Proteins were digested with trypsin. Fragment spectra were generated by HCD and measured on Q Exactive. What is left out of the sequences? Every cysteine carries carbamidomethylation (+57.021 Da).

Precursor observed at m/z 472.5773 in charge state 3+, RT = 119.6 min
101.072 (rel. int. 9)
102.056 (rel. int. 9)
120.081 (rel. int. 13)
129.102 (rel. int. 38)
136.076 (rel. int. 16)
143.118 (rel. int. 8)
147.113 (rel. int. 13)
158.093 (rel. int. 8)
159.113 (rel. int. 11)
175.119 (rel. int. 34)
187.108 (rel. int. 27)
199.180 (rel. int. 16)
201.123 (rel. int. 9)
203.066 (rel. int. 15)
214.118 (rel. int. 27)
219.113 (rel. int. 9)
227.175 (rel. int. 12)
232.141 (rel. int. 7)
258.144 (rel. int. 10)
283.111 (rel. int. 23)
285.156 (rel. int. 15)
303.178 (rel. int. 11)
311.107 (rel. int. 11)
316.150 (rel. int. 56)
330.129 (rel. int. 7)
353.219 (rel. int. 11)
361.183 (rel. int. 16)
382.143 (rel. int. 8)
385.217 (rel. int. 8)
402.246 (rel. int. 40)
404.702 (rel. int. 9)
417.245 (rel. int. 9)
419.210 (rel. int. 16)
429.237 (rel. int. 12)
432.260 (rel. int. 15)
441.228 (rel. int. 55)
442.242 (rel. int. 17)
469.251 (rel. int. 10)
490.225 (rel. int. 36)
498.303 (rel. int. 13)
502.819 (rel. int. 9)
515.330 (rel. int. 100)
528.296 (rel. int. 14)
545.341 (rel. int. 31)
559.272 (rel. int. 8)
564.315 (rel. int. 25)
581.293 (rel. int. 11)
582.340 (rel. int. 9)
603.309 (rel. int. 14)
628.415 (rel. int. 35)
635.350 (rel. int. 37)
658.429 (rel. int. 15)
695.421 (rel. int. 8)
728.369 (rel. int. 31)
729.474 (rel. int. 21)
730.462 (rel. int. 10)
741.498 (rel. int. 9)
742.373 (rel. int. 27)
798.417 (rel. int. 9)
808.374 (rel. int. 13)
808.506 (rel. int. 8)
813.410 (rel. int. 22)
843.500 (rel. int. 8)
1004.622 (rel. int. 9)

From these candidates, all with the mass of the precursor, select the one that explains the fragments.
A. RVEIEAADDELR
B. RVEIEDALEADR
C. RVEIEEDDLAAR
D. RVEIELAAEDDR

Answer B: RVEIEDALEADR.

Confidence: 0.99
Fragment matches: y(1) 175.119; y(3) 361.183; y(4) 490.225; y(5) 603.309; b(3) 385.217; b(4) 498.303; b(6) 742.373; b(7) 813.410; y(1)-NH3 158.093; b(2)-NH3²⁺ 120.081; imm(E) 102.056
Another precursor seems to contribute: M[Oxidation]YAFLER/2 at m/z 473.23, with b(2) 311.107; b(3) 382.143; y(3) 417.245; y(4) 564.315; y(5) 635.350; y(6) 798.417